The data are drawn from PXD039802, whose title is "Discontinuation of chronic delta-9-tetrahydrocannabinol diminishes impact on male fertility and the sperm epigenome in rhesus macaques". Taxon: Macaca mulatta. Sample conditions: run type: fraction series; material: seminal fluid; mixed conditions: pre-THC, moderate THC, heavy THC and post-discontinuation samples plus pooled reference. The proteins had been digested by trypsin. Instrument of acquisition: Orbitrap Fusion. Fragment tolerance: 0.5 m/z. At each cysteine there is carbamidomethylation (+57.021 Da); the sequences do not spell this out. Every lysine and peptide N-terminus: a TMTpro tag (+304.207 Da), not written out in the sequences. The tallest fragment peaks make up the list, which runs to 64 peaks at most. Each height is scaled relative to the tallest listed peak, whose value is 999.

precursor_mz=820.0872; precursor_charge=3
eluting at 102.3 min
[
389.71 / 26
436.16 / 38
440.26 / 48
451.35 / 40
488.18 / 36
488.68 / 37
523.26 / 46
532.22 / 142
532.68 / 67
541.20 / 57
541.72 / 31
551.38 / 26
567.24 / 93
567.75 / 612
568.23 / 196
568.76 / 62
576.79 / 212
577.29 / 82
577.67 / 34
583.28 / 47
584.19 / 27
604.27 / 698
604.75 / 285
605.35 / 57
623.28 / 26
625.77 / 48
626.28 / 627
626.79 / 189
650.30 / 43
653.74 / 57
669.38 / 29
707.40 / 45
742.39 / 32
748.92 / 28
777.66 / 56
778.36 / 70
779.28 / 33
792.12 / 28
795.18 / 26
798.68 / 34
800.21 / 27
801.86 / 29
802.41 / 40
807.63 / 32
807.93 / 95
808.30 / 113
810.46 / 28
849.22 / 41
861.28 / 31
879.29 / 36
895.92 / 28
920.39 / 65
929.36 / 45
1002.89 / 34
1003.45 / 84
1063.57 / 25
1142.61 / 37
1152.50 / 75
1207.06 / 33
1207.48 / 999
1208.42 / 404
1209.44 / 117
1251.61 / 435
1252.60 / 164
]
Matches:
  VFVGATDSAVPCAMM[+15.9949]LELAR, about even, 45%
  VFVGATDSAVPCAM[+15.9949]MLELAR, about even, 45%
The site of the modification is ambiguous.
Taxon: Macaca mulatta
Measured neutral mass: 2457.240 Da
Fragment assignments (top candidate): 488.18 (y4+), 1207.48 (y10+), 604.27 (y10++), 653.74 (y11++), 551.38 (b2+), 650.30 (b3+), 707.40 (b4+), 778.36 (b5+), 1152.50 (b9+), 576.79 (b9++), 1251.61 (b10+), 626.28 (b10++), 1142.61 (b19++), 583.28 (y5-H2O+), 1063.57 (b8-H2O+), 523.26 (a2+), 779.28 (b5+ M+1), 1208.42 (y10+ M+1), 1252.60 (b10+ M+1)